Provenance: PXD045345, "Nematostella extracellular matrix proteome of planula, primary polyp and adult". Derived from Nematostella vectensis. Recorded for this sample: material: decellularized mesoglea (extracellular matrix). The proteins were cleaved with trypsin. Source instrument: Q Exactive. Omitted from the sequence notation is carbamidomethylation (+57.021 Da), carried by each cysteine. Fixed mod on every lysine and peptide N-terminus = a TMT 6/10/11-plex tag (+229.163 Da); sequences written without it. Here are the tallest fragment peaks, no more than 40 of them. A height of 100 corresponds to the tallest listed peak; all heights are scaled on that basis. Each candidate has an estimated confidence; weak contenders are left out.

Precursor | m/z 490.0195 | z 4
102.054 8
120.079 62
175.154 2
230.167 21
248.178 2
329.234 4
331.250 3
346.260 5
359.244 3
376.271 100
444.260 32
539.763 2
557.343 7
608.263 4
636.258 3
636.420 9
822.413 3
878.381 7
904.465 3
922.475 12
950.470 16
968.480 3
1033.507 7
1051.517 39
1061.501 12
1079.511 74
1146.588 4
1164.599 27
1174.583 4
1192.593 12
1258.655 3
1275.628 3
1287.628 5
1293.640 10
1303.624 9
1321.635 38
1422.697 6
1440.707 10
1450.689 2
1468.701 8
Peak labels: no assignments
Leading candidate: no reliable match
Neutral mass: 1956.049 Da